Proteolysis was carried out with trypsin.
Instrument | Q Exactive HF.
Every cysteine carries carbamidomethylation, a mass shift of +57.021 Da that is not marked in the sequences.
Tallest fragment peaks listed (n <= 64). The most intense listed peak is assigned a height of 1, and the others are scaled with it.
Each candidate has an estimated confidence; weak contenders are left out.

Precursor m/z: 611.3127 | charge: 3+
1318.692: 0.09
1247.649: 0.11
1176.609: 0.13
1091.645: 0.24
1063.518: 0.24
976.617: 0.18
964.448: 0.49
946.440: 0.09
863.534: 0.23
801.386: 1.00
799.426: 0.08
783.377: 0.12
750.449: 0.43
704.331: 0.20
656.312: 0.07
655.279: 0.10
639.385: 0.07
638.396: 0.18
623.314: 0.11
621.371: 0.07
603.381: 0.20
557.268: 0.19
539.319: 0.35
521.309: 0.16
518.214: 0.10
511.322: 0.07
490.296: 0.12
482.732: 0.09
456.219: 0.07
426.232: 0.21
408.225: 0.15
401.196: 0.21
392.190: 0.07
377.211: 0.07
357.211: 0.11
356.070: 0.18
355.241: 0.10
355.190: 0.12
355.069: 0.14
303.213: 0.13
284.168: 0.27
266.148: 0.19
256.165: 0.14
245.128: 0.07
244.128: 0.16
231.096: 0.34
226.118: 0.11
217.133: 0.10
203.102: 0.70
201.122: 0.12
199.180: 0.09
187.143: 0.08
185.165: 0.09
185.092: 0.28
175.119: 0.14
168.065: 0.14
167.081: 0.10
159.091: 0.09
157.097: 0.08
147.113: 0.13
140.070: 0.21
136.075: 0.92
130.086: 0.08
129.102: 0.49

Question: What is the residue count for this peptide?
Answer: Its length is 17 residues.

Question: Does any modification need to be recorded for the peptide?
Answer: No, none.

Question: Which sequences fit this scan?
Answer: TEPSVAALVYPFTGDHK, firm

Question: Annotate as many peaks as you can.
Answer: y7 801.386 | immonium Y 136.075 | a2 203.102 | y1-H2O 129.102 | y8 964.448 | internal PSVAAL 539.319 | b2 231.096 | internal PS 185.092 | y2 284.168 | y9 1063.518 | internal PSVAA 426.232 | y7(2+) 401.196 | y6 704.331 | y5 557.268 | internal AAL 256.165 | y10 1176.609 | y1 147.113 | y7-H2O 783.377 | y11 1247.649 | internal PFTGDH 655.279 | internal PF-CO 217.133 | internal PS-H2O 167.081 | y12 1318.692 | y8(2+) 482.732 | y8-H2O 946.440 | y1-NH3 130.086 | internal PS-CO 157.097 | b7 656.312 | y7-H2O(2+) 392.190 | y4 456.219 | internal PF 245.128

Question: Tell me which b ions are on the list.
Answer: b2 and b7.